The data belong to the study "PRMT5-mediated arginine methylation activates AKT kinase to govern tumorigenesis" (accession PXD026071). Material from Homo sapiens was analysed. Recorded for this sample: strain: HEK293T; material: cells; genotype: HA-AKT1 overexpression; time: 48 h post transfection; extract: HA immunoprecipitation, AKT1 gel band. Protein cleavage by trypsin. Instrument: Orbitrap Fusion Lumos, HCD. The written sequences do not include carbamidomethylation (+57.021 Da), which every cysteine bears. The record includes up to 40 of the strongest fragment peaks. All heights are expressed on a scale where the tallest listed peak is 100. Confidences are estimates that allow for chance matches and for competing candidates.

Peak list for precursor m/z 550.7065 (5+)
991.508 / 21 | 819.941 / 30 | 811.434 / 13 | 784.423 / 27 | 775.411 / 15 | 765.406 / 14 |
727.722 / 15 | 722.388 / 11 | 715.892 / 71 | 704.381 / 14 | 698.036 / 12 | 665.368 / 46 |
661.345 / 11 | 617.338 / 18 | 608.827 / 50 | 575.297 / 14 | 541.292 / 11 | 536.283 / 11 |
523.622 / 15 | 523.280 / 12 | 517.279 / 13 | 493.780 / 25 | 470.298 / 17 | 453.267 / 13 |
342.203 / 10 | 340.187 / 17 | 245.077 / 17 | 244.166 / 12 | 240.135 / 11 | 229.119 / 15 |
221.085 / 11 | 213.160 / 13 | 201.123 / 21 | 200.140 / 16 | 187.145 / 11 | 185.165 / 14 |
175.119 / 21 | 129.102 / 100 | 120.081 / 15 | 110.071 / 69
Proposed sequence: KEVIVAKDEVAHTLTENRVLQNSR
Conf.: 0.90
Close rivals: none in contention
Molecular formula: C117H201N37O39 | Precursor mass error: +2.9 ppm | Share of listed intensity explained: 70% | Taxon: Homo sapiens | Measured neutral mass: 2748.496 Da | Order not fixed by the main ion series: K1-I4, A6-K7, D8-V10, T15-E16, N17-V19, L20-S23
Interpreted peaks:
mz,ion
110.071,imm. H
175.119,y1
185.165,int VI-CO
200.140,int AK
201.123,int EV-CO
213.160,int VI
229.119,int EV
240.135,b2-H2O
245.077,int DE
340.187,b3-NH3
342.203,int EVI
453.267,b4-NH3
470.298,b4
493.780,y8²⁺
523.280,y13³⁺
608.827,y10²⁺
617.338,y5
661.345,y17³⁺
665.368,y11²⁺
715.892,y12²⁺
727.722,y19³⁺
775.411,y13-H2O²⁺
784.423,y13²⁺
811.434,y14-NH3²⁺
819.941,y14²⁺
991.508,y17²⁺